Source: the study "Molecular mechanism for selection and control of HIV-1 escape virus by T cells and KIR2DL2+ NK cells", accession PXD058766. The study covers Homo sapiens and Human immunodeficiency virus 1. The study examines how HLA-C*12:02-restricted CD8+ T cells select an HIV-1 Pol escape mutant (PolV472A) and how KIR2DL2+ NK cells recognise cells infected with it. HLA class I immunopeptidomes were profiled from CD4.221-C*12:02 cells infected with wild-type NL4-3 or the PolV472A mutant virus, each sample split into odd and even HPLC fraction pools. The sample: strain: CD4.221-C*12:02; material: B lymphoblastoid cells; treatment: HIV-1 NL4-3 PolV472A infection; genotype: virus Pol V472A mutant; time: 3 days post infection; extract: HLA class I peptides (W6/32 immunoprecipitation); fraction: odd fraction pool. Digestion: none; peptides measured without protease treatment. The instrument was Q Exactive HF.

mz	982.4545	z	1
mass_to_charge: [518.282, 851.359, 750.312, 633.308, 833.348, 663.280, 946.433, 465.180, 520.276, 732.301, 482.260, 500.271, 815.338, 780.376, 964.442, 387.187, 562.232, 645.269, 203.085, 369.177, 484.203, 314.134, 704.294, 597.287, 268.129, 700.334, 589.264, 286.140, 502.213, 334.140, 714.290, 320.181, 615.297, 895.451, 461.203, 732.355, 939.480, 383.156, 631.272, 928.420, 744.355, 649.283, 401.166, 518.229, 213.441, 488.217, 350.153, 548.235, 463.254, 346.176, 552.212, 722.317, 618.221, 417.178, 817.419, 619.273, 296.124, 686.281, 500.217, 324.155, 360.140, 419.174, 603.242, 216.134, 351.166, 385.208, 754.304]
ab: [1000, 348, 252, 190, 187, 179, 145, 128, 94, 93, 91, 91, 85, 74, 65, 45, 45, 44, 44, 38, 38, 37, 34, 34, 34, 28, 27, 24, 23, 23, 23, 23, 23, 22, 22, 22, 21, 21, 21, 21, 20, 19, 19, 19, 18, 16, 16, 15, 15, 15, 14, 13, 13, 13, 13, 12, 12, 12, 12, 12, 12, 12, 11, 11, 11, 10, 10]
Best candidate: MAFDPTSTL
Match probability: 99%
PTMs: none
Elemental formula: C43H67N9O15S
Bonds covered: 7 of 8
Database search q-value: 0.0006
Order not shown by the fragments: M1-A2
Ions assigned: y3 320.181; y5 518.282; y6 633.308; y7 780.376; b2 203.085; b3 350.153; b4 465.180; b5 562.232; b6 663.280; b7 750.312; b8 851.359; y5-H2O 500.271; y6-H2O 615.297; b6-H2O 645.269; b7-H2O 732.301; b8-H2O 833.348; a7 722.317; precursor-H2O 964.442; PTS-H2O internal 268.129; PTS internal 286.140; DPT-H2O internal 296.124; DPT internal 314.134; AFD internal 334.140; PTST internal 387.187; DPTS internal 401.166; FDPT internal 461.203